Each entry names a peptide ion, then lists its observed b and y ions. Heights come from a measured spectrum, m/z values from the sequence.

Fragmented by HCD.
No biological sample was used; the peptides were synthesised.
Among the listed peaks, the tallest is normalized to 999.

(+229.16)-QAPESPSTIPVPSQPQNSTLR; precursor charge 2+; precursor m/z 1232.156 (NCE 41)
358.229=999 (b1)
429.266=549 (b2)
769.420=440 (y14^2)
655.361=180 (b4)
1323.702=180 (y12)
175.119=170 (y1)
742.393=130 (b5)
1127.580=130 (y10)
815.437=120 (y7)
1027.526=70 (b8)
926.478=60 (b7)
288.203=40 (y2)
476.283=40 (y4)
526.319=30 (b3)
590.326=30 (y5)
1140.610=30 (b9)
389.251=20 (y3)
943.496=20 (y8)
1436.786=20 (y13)
1030.528=10 (y9)
1721.918=10 (y16)

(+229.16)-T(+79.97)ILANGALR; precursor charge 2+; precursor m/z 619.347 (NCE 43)
175.119=999 (y1)
714.426=380 (y7)
601.342=340 (y6)
827.510=300 (y8)
416.262=170 (y4)
411.184=150 (b1)
530.305=150 (y5)
288.203=90 (y2)
637.352=90 (b3)
708.389=50 (b4)
359.240=40 (y3)
524.268=40 (b2)

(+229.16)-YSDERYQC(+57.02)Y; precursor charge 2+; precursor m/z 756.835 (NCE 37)
918.377=999 (y6)
595.292=859 (b3)
1120.436=290 (y8)
724.335=250 (b4)
789.335=180 (y5)
393.234=160 (b1)
342.112=150 (y2)
440.722=150 (b5^2)
182.081=80 (y1)
480.266=80 (b2)
586.283=80 (b7^2)
1033.404=70 (y7)
666.298=50 (b8^2)

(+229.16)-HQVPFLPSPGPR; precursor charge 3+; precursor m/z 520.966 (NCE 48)
367.229=999 (b1)
495.288=929 (b2)
610.331=480 (y6)
248.147=410 (b2^2)
426.246=350 (y4)
594.356=350 (b3)
175.119=160 (y1)
513.278=110 (y5)
297.682=100 (b3^2)
184.118=80 (b1^2)
329.193=60 (y3)
723.415=60 (y7)
272.172=50 (y2)
213.627=40 (y4^2)
870.483=40 (y8)
967.536=40 (y9)
838.477=20 (b5)
691.409=10 (b4)